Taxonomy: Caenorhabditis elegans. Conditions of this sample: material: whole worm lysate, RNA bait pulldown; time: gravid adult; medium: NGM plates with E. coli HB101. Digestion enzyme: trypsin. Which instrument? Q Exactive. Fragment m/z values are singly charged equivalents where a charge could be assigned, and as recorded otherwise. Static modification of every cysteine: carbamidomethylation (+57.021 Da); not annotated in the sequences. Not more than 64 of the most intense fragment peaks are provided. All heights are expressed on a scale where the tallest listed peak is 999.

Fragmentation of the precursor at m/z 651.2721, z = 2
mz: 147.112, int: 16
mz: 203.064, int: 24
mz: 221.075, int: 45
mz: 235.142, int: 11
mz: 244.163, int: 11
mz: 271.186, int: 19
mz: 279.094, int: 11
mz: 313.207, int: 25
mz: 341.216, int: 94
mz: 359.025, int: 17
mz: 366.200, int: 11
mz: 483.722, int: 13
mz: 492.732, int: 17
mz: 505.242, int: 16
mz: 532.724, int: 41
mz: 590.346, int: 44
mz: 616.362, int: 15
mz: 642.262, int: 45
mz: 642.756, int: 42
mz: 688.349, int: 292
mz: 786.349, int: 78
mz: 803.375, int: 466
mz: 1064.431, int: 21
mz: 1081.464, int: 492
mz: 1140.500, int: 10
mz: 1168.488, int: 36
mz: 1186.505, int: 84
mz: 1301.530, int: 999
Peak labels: 221.075 -> y2+, 313.207 -> b2+, 688.349 -> b5+, 803.375 -> b6+, 483.722 -> b7++, 1081.464 -> b8+, 1168.488 -> b9+, 203.064 -> y2-H2O+, 786.349 -> b6-NH3+, 1064.431 -> b8-NH3+, 532.724 -> b8-NH3++, 1140.500 -> a9+, 642.262 -> prec-H2O++, 642.756 -> prec-NH3++, 1301.530 -> prec+, 279.094 -> int(YD)
Call: RRPYDDYDSD (confident, 99%)
Elemental formula: C54H76N16O22
Theoretical neutral mass: 1300.5320 Da
Bonds covered: 6 of 9
Taxon: Caenorhabditis elegans
Peptide ends: one end was not made by the enzyme